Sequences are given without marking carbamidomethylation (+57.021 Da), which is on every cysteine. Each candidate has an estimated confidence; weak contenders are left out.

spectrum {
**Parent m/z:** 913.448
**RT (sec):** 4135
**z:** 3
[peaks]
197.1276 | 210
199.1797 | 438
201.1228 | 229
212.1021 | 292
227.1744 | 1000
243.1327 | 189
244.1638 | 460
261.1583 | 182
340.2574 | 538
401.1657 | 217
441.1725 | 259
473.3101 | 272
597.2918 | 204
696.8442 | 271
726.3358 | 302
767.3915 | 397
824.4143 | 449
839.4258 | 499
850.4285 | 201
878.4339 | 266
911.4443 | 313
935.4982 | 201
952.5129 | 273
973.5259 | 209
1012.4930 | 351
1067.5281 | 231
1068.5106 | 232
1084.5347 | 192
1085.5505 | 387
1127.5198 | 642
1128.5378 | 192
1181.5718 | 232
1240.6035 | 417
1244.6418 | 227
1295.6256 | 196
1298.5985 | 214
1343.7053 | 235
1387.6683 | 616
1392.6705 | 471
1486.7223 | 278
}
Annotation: y5 at 597.29; y6 at 726.34; y7 at 839.43; y8 at 952.51; y9 at 1067.53; y10 at 1181.57; y11 at 1295.63; y12 at 1392.67; y12++ at 696.84; y8-NH3 at 935.50; b2-H2O at 197.13; internal PNND at 441.17
Top hit: LTDGFTDELASPVPNNDILETSYAR (90%)
Mods: none | Elemental formula: C119H184N30O44 | Cleavages seen: 8 of 24 | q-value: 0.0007 | From protein: SUF system FeS cluster assembly SufBD core domain-containing protein (PTTT1_LOCUS32182, A0A8J9X561) | Species: Phaeodactylum tricornutum | Observed mass: 2737.322 Da
Another precursor seems to contribute: LLIVFIDTSGPPEAEPK (2+), giving b2 at 227.17; y2 at 244.16; b3 at 340.26; y7 at 767.39; y8 at 824.41; y9 at 911.44; y10 at 1012.49; y11 at 1127.52; y12 at 1240.60; y13 at 1387.67

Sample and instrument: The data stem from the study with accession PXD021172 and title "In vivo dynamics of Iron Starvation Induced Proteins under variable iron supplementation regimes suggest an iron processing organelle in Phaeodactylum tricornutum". Sample species: Phaeodactylum tricornutum. Recorded for this sample: material: cells. The peptides come from proteins digested with trypsin. These spectra were measured on Q Exactive Plus.